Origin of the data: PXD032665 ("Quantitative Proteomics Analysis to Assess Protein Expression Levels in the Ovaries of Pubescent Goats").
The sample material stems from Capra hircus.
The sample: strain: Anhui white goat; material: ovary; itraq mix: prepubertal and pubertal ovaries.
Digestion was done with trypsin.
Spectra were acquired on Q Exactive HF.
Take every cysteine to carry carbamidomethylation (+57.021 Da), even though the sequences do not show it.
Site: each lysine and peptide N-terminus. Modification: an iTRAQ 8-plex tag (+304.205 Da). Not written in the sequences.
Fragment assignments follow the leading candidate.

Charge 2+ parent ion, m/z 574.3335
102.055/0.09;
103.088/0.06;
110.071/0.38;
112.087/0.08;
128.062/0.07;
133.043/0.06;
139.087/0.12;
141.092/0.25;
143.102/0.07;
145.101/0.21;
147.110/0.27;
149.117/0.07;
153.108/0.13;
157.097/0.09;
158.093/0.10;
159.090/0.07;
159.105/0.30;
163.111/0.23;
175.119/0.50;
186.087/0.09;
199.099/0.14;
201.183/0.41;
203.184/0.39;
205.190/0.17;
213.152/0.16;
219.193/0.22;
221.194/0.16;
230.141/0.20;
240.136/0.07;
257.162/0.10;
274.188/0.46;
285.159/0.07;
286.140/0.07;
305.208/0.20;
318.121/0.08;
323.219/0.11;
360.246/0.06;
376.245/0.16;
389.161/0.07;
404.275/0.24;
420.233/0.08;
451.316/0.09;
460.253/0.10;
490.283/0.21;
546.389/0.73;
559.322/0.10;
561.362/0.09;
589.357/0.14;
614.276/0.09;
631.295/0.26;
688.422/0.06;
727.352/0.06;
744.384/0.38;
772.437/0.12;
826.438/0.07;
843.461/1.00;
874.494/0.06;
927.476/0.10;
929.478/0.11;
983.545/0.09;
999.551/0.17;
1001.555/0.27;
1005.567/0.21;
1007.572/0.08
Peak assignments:
175.119	y(1)
274.188	y(2)
460.253	y(4)
559.322	y(5)
772.437	y(7)
376.245	b(1)
490.283	b(2)
589.357	b(3)
688.422	b(4)
874.494	b(6)
158.093	y(1)-NH3
257.162	y(2)-NH3
561.362	a(3)
102.055	immonium E
112.087	immonium R-NH3
Ranking:
- ANVVGEVR, probability 0.90
PTMs: only the fixed ones
Elemental formula: C42[13C]7H86N15[15N]O15
Precursor error: -12.1 ppm
Cleavages seen: 6 of 7
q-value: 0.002
Observed mass: 1146.652 Da
Residues the ladder does not order: G5-E6